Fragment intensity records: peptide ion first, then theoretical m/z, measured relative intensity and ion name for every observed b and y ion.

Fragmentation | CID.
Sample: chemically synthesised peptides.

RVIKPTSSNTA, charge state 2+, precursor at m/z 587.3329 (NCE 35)
  191.103 <3> = y2
  256.177 <3> = b2
  305.146 <3> = y3
  348.232 <1> = b6²⁺
  369.261 <51> = b3
  392.178 <3> = y4
  435.264 <7> = b8²⁺
  479.210 <6> = y5
  492.285 <26> = b9²⁺
  497.356 <100> = b4
  509.282 <17> = y10²⁺
  542.809 <57> = b10²⁺
  580.257 <7> = y6
  594.409 <3> = b5
  677.310 <77> = y7
  695.456 <7> = b6
  782.488 <13> = b7
  805.405 <17> = y8
  869.520 <14> = b8
  918.489 <3> = y9
  983.563 <7> = b9
  1017.557 <7> = y10

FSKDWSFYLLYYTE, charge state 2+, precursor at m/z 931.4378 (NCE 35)
  363.203 <2> = b3
  412.171 <22> = y3
  478.230 <5> = b4
  531.240 <2> = b8²⁺
  575.235 <34> = y4
  644.324 <2> = b10²⁺
  664.309 <18> = b5
  688.319 <35> = y5
  725.856 <12> = b11²⁺
  751.341 <20> = b6
  801.403 <69> = y6
  807.387 <14> = b12²⁺
  814.388 <6> = y12²⁺
  857.904 <73> = y13²⁺
  898.409 <44> = b7
  964.466 <39> = y7
  1061.473 <47> = b8
  1111.535 <14> = y8
  1174.557 <60> = b9
  1198.567 <14> = y9
  1287.641 <100> = b10
  1384.646 <3> = y10
  1450.704 <69> = b11
  1499.673 <2> = y11
  1613.767 <24> = b12
  1627.768 <2> = y12

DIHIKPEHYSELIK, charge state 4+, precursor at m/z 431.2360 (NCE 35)
  130.602 <2> = y2²⁺
  147.113 <4> = y1
  183.592 <2> = b3²⁺
  229.118 <5> = b2
  251.665 <5> = y4²⁺
  260.197 <3> = y2
  295.181 <1> = y5²⁺
  304.182 <2> = b5²⁺
  324.175 <3> = b8³⁺
  366.177 <10> = b3
  372.529 <9> = y9³⁺
  373.281 <10> = y3
  376.713 <11> = y6²⁺
  378.529 <1> = b9³⁺
  407.540 <13> = b10³⁺
  415.228 <3> = y10³⁺
  417.229 <2> = b7²⁺
  445.243 <3> = y7²⁺
  450.554 <3> = b11³⁺
  452.922 <13> = y11³⁺
  479.261 <5> = b4
  485.759 <16> = b8²⁺
  488.249 <3> = b12³⁺
  498.609 <100> = y12³⁺
  502.324 <12> = y4
  525.944 <1> = b13³⁺
  536.303 <4> = y13³⁺
  558.290 <22> = y9²⁺
  567.291 <4> = b9²⁺
  589.356 <10> = y5
  607.356 <2> = b5
  610.807 <1> = b10²⁺
  622.338 <3> = y10²⁺
  675.328 <11> = b11²⁺
  678.880 <2> = y11²⁺
  731.870 <19> = b12²⁺
  752.419 <3> = y6

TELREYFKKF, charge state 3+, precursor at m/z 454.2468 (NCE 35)
  166.086 <5> = y1
  231.098 <16> = b2
  285.176 <2> = y4²⁺
  294.181 <8> = y2
  366.708 <20> = y5²⁺
  396.698 <1> = b6²⁺
  422.276 <7> = y3
  431.229 <1> = y6²⁺
  500.283 <2> = b4
  509.279 <9> = y7²⁺
  534.280 <2> = b8²⁺
  565.821 <100> = y8²⁺
  569.345 <7> = y4
  598.327 <22> = b9²⁺
  629.325 <11> = b5
  630.343 <22> = y9²⁺
  732.408 <2> = y5
  792.389 <2> = b6
  939.457 <2> = b7
  1067.552 <3> = b8

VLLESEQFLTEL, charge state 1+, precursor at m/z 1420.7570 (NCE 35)
  622.345 <2> = y5
  671.361 <4> = b6
  750.403 <5> = y6
  799.420 <18> = b7
  879.446 <1> = y7
  946.488 <40> = b8
  966.478 <1> = y8
  1059.572 <65> = b9
  1095.520 <2> = y9
  1160.620 <40> = b10
  1208.604 <5> = y10
  1289.662 <100> = b11

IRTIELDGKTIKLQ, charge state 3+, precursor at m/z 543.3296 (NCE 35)
  186.124 <7> = b3²⁺
  242.666 <3> = b4²⁺
  260.160 <7> = y2
  270.192 <2> = b2
  301.697 <2> = y5²⁺
  363.729 <1> = b6²⁺
  365.745 <3> = y6²⁺
  371.240 <2> = b3
  388.255 <9> = y3
  394.255 <100> = y7²⁺
  421.243 <2> = b7²⁺
  451.769 <31> = y8²⁺
  484.324 <8> = b4
  501.340 <19> = y4
  508.311 <38> = y9²⁺
  513.801 <3> = b9²⁺
  564.325 <5> = b10²⁺
  572.832 <1> = y10²⁺
  602.387 <43> = y5
  613.367 <59> = b5
  620.867 <6> = b11²⁺
  629.374 <4> = y11²⁺
  679.898 <5> = y12²⁺
  684.914 <12> = b12²⁺
  726.451 <27> = b6
  730.482 <2> = y6
  741.456 <45> = b13²⁺
  757.949 <4> = y13²⁺
  787.504 <2> = y7
  841.478 <86> = b7
  898.499 <10> = b8
  902.531 <4> = y8
  1026.594 <2> = b9

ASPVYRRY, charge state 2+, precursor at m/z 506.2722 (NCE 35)
  159.076 <6> = b2
  182.081 <8> = y1
  256.129 <2> = b3
  329.177 <4> = y4²⁺
  337.685 <48> = b6²⁺
  338.182 <15> = y2
  355.198 <4> = b4
  415.735 <100> = b7²⁺
  427.238 <100> = y6²⁺
  470.754 <19> = y7²⁺
  494.283 <6> = y3
  657.347 <4> = y4
  674.362 <19> = b6
  830.463 <6> = b7
  853.468 <4> = y6

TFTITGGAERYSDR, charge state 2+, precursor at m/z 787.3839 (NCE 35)
  249.123 <6> = b2
  290.146 <3> = y2
  350.171 <9> = b3
  377.178 <4> = y3
  477.225 <3> = y8²⁺
  505.736 <4> = y9²⁺
  517.767 <3> = b10²⁺
  540.241 <16> = y4
  556.260 <7> = y10²⁺
  564.303 <1> = b5
  599.299 <1> = b11²⁺
  612.802 <7> = y11²⁺
  621.324 <1> = b6
  663.326 <7> = y12²⁺
  678.346 <25> = b7
  696.342 <15> = y5
  700.328 <1> = b13²⁺
  736.860 <7> = y13²⁺
  749.383 <3> = b8
  878.425 <3> = b9
  896.422 <1> = y7
  953.444 <1> = y8
  1010.465 <3> = y9
  1034.526 <10> = b10
  1111.513 <3> = y10
  1197.590 <3> = b11
  1284.622 <3> = b12
  1399.649 <100> = b13

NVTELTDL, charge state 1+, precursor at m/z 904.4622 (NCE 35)
  444.209 <15> = b4
  461.261 <8> = y4
  557.293 <49> = b5
  590.303 <13> = y5
  658.341 <72> = b6
  691.351 <28> = y6
  773.368 <100> = b7

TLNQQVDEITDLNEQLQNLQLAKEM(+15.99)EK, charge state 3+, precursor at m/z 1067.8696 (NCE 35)
  423.191 <1> = y3
  457.241 <3> = b4
  552.233 <2> = y4
  585.299 <5> = b5
  610.321 <2> = y10²⁺
  674.350 <3> = y11²⁺
  680.328 <3> = y5
  684.367 <4> = b6
  730.893 <2> = y12²⁺
  751.365 <3> = y6
  794.922 <3> = y13²⁺
  799.394 <3> = b7
  859.443 <6> = y14²⁺
  864.450 <4> = y7
  916.465 <16> = y15²⁺
  928.437 <3> = b8
  973.007 <18> = y16²⁺
  992.508 <3> = y8
  1030.520 <23> = y17²⁺
  1041.521 <10> = b9
  1081.044 <34> = y18²⁺
  1105.592 <5> = y9
  1137.586 <33> = y19²⁺
  1142.569 <2> = b10
  1202.107 <11> = y20²⁺
  1219.635 <3> = y10
  1257.596 <2> = b11
  1259.621 <100> = y21²⁺
  1309.155 <73> = y22²⁺
  1347.694 <2> = y11
  1370.680 <1> = b12
  1373.184 <32> = y23²⁺
  1437.214 <9> = y24²⁺
  1460.778 <1> = y12
  1494.235 <14> = y25²⁺